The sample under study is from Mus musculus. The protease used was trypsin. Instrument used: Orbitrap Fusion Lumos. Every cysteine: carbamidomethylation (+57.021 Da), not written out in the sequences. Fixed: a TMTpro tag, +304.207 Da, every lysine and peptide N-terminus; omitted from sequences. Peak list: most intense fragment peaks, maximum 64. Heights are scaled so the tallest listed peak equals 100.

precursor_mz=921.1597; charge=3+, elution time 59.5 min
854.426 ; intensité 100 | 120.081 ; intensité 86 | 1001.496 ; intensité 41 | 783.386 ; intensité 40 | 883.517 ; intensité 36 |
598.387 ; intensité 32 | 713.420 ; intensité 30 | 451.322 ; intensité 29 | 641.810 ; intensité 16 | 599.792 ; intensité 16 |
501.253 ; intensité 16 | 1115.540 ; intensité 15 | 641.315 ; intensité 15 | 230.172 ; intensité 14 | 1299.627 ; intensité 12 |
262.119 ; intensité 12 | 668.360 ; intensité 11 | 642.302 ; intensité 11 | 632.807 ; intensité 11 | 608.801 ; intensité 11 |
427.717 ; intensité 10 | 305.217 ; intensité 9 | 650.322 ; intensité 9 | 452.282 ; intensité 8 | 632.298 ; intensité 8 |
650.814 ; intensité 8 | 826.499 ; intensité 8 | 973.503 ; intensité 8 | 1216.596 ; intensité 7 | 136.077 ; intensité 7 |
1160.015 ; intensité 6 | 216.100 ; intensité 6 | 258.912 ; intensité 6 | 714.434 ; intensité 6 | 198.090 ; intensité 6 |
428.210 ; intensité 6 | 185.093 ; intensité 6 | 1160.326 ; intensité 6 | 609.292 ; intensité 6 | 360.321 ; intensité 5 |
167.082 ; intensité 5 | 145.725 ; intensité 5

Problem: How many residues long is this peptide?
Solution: Residue count: 19.

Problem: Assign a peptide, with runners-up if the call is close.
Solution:
1. FSEDAFNTTFISTIGIDFK | 99%

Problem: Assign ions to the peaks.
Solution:
- 120.081: imm. F
- 198.090: NT-18 internal
- 216.100: NT internal
- 262.119: FN internal
- 305.217: intact tag
- 451.322: y1
- 452.282: b1
- 598.387: y2
- 668.360: b3
- 713.420: y3
- 783.386: b4
- 826.499: y4
- 854.426: b5
- 883.517: y5
- 973.503: a6
- 1001.496: b6
- 1115.540: b7
- 1216.596: b8
- 1299.627: b9-18

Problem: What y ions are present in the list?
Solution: y1, y2, y3, y4 and y5.

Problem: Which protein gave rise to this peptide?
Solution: Ras-related protein Rab-8B (Rab8b, P61028), residues 28 to 46.